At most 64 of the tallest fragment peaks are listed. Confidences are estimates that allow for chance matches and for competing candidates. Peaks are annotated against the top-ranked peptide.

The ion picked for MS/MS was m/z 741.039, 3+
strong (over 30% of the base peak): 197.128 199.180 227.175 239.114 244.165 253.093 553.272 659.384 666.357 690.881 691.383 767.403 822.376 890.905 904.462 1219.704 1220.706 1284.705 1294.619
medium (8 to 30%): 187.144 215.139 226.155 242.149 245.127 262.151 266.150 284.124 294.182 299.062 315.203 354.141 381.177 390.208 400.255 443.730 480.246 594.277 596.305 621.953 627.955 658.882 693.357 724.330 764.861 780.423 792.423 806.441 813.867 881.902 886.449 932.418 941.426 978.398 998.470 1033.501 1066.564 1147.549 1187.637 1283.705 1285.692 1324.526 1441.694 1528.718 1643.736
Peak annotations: 187.14 int(IT-CO); 197.13 int(IT-H2O); 199.18 a_2; 215.14 int(IT); 227.18 b_2; 239.11 int(TH); 245.13 y_2-NH3; 253.09 int(HD); 262.15 y_2; 354.14 int(THD); 390.21 y_3; 443.73 y_7-H2O++; 553.27 y_4; 627.96 y_15+++; 666.36 y_5; 764.86 y_12++; 767.40 y_6; 780.42 b_7; 813.87 y_13-NH3++; 822.38 y_13++; 881.90 y_14-H2O++; 886.45 y_7-H2O; 890.91 y_14++; 904.46 y_7; 932.42 y_15-H2O++; 941.43 y_15++; 1033.50 y_8; 1147.55 y_9; 1294.62 y_10; 1441.69 y_11; 1528.72 y_12; 1643.74 y_13
Top candidate: LLITHDSFFNEHTLYQSR (0.99)
Modified residues: none; Formula: C101H149N27O30; Monoisotopic mass: 2220.0964 Da; Share of listed intensity explained: 56%; Order not fixed by the main ion series: S17-R18

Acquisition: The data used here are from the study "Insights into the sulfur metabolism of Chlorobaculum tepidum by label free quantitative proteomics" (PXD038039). Sample origin: Chlorobaculum tepidum TLS. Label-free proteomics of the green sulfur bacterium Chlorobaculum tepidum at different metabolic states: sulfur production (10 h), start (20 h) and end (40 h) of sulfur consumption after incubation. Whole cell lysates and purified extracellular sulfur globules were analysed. Experimental condition: material: whole cell lysate; time: 40 hours post incubation. enzyme=trypsin. MS/MS fragmentation: HCD.